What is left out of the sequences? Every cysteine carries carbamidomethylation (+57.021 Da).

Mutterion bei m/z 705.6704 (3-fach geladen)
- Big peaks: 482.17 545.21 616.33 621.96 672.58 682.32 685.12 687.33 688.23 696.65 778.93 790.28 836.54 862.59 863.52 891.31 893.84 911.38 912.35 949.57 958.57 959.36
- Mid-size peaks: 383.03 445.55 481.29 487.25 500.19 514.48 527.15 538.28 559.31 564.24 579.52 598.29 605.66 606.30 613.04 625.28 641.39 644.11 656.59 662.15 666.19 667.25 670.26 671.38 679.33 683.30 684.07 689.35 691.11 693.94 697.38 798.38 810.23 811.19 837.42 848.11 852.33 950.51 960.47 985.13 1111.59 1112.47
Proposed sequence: AKEDDTSGPSVHGNW[Dioxidation]IIEK
Assignment confidence: possible
Precursor neutral mass: 2113.989 Da
Assigned peaks: 891.31 is y7, 564.24 is y9++, 656.59 is y11++, 685.12 is y12++, 778.93 is y14++, 836.54 is y15++, 893.84 is y16++, 958.57 is y17++, 682.32 is y18+++, 559.31 is b5, 613.04 is b12++, 641.39 is b13++, 985.13 is b18++

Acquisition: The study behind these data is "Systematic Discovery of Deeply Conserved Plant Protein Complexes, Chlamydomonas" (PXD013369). Organism(s): Chlamydomonas reinhardtii. Co-fractionation mass spectrometry (CF-MS) of Chlamydomonas reinhardtii native protein extracts, used to find conserved plant protein complexes. Whole-organism extract of strain UTEX 90 was separated by size exclusion and by ion exchange chromatography. An attempted nuclear extract of the cell-wall-less strain UTEX 2337 was separated by size exclusion. Each fraction was analysed by LC-MS/MS. Experimental condition: run type: fraction series; strain: UTEX 2337 (cell wall-less); material: whole cells; extract: nuclear extract (CelLytic PN kit); method: size exclusion fractionation (BioSep-SEC-s4000), Orbitrap Fusion; fraction: 14. Digested with trypsin. The fragment scans are low resolution (about ±0.5 m/z).